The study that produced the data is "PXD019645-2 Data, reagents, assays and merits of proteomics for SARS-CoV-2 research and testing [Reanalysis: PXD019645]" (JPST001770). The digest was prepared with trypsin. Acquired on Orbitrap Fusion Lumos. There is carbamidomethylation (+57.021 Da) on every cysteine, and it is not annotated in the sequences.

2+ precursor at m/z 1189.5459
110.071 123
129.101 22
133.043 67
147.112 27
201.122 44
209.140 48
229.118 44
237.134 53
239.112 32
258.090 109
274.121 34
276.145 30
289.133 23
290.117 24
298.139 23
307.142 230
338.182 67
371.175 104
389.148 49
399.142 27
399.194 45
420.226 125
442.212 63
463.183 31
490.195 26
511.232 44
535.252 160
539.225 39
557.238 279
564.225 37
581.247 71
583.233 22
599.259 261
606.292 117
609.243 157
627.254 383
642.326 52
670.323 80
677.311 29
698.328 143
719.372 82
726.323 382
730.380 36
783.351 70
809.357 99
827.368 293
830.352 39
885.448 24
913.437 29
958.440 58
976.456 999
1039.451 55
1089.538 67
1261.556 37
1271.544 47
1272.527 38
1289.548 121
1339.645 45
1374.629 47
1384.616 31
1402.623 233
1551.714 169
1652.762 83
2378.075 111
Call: DLCTHVTPDSYIPCLADLCK (99%)
Mods: only the fixed ones
Chemical formula: C101H160N26O34S3
Mass error: +0.8 ppm
Intensity explained: 91%
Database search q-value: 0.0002
Observed mass: 2377.077 Da
Fragment assignments: imm(H) (110.071); y1-H2O (129.101); imm(C(cam)) (133.043); y1 (147.112); a2 (201.122); int(HV-CO) (209.140); b2 (229.118); int(HV) (237.134); int(TH) (239.112); int(PC) (258.090); int(LC) (274.121); y2-H2O (289.133); y2-NH3 (290.117); y2 (307.142); int(THV) (338.182); int(IPC) (371.175); b3 (389.148); int(CTH) (399.142); y3 (420.226); int(PCLA) (442.212); int(PDSY) (463.183); b4 (490.195); y4 (535.252); int(PCLAD) (557.238); a5 (599.259); y5 (606.292); b5-H2O (609.243); b5 (627.254); y11++ (670.323); a6 (698.328); y6 (719.372); b6 (726.323); b7-H2O (809.357); b7 (827.368); b14++ (830.352); y8-H2O (958.440); y8 (976.456); b9 (1039.451); y9 (1089.538); a11 (1261.556); b11-H2O (1271.544); b11 (1289.548); y11 (1339.645); a12 (1374.629); b12-H2O (1384.616); b12 (1402.623); y13 (1551.714); y14 (1652.762); precursor (2378.075)